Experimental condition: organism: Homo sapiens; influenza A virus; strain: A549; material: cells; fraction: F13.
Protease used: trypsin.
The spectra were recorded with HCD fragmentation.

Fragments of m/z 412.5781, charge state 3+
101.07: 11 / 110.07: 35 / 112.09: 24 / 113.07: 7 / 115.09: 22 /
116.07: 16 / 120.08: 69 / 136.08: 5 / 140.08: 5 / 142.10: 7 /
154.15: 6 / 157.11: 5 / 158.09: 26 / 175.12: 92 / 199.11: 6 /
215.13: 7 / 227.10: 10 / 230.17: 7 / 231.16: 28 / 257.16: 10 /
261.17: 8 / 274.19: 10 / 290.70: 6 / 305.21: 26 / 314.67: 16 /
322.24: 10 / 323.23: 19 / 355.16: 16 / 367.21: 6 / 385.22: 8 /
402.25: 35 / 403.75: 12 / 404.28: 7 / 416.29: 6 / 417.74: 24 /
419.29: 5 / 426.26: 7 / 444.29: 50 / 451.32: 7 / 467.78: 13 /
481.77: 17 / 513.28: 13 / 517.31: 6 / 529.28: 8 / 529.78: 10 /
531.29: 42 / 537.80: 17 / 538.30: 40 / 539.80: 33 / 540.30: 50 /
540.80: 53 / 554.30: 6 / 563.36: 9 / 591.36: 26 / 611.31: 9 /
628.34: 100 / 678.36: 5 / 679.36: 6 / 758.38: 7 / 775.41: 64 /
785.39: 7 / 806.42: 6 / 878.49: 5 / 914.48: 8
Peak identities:
y5	628.34
y1	175.12
imm F	120.08
y6	775.41
y4	531.29
y3	402.25
b1(2+)	231.16
b2-NH3	591.36
intact tag	305.21
y1-NH3	158.09
imm R-NH3	112.09
b4(2+)	417.74
b5(2+)	481.77
y5(2+)	314.67
internal PEQ	355.16
y4-H2O	513.28
imm Q	101.07
internal PE	227.10
y2-NH3	257.16
y2	274.19
y5-NH3	611.31
y3-NH3	385.22
y6-NH3	758.38
internal PE-CO	199.11
y1-H2O	157.11
What it could be:
* [TMTpro]-RFPEQVR (prob. 99%)
PTMs: a TMTpro tag on the N-terminus
Formula: C49[13C]7H91N15[15N]2O14
Theoretical neutral mass: 1234.7107 Da
Mass error: +1.4 ppm
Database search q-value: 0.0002
Precursor neutral mass: 1234.712 Da
Order not fixed by the main ion series: none